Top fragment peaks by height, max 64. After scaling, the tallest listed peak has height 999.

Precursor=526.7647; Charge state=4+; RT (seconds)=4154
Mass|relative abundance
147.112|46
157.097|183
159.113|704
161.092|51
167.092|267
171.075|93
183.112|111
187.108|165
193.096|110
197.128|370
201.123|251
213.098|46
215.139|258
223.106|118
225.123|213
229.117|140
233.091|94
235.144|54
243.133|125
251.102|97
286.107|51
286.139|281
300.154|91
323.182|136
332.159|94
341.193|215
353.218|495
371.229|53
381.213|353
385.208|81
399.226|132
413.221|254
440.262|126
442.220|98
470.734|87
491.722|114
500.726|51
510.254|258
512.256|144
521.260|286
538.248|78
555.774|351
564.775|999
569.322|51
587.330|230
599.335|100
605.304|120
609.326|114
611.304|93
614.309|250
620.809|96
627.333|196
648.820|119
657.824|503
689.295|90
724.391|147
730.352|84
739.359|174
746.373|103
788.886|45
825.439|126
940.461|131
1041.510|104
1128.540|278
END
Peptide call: ELGVEVYSVSTDTHFVH[Carbamidomethyl]K
Estimated confidence: probable, 85%
Other contenders: ELGVEVYSVSTDTHFVHK[Carbamidomethyl] (unlikely, 5%)
Positional isomers that this scan does not fully resolve.
Chemical formula: C94H142N24O31
Precursor error: +1.1 ppm
Matched intensity: 79%
Backbone bonds with an ion: 16 of 17
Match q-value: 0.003
Protein: Alkyl hydroperoxide reductase C (ahpC, P80239)
Location: 63-80
Species: Bacillus subtilis
Precursor neutral mass: 2103.030 Da
Residues the ladder does not order: E1-L2
Peak identities under the best match: y1 = 147.112; y2 = 341.193; y3 = 440.262; y4 = 587.330; y5 = 724.391; y6 = 825.439; y6++ = 413.221; y7 = 940.461; y7++ = 470.734; y8 = 1041.510; y8++ = 521.260; y9 = 1128.540; y9++ = 564.775; y10++ = 614.309; y11++ = 657.824; y12++ = 739.359; y13++ = 788.886; b2 = 243.133; b3 = 300.154; b4 = 399.226; b6 = 627.333; y2-H2O = 323.182; y4-H2O = 569.322; y8-H2O++ = 512.256; y9-H2O++ = 555.774; y10-H2O++ = 605.304; y11-H2O++ = 648.820; y12-H2O++ = 730.352; b2-H2O = 225.123; b4-H2O = 381.213; b5-H2O = 510.254; b6-H2O = 609.326; a2 = 215.139; a4 = 371.229; a6 = 599.335; GV internal = 157.097; SV-CO internal = 159.113; SV internal = 187.108; VE-CO internal = 201.123; YS-CO internal = 223.106; VE internal = 229.117; YS-H2O internal = 233.091; YS internal = 251.102; GVE internal = 286.139; GVEV internal = 385.208

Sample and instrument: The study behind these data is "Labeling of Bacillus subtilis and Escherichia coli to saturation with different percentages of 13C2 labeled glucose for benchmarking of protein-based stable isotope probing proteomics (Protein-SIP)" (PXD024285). Species listed for the study: Escherichia coli and Bacillus subtilis subsp. subtilis 6051-HGW. Sample conditions: strain: ATCC 6051; material: cells; medium: Bacillus minimal medium with glucose; treatment: glucose-2-13C labeling; dose: 0% 13C2 glucose (natural abundance). Proteolysis: trypsin. Tandem mass spectra were obtained on Q Exactive Plus by means of HCD fragmentation.